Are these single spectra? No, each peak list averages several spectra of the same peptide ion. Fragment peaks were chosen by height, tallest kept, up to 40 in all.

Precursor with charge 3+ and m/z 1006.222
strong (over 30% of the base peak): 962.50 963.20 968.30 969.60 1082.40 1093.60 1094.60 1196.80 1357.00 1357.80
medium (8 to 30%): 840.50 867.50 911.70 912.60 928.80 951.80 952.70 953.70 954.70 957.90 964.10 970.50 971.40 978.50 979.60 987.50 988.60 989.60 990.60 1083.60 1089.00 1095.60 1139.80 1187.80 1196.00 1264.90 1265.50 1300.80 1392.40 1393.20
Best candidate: LKRPLKLEDPVC(+57.02)ENEILETLHAIASK (probable, 90%)
Elemental formula: C133H226N36O41S | Theoretical neutral mass: 3015.6427 Da | Intensity explained: 53% | Cleavages seen: 10 of 25 | Residues the ladder does not order: L1-E8, P10-E15, L20-H21, A22-I23, S25-K26
What each peak is: 840.50 y8, 969.60 y9, 1082.40 y10, 962.50 y17^2+, 978.50 b8, 1093.60 b9, 911.70 b15^2+, 968.30 b16^2+, 1089.00 b18^2+, 1139.80 b19^2+, 1264.90 b21^2+, 1357.00 b23^2+, 1392.40 b24^2+, 928.80 b24^3+, 1083.60 y10 isotope, 1094.60 b9 isotope

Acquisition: Species: Rattus norvegicus. Fragmentation by CID. Fragments were measured at unit resolution, so match them within 0.5 m/z.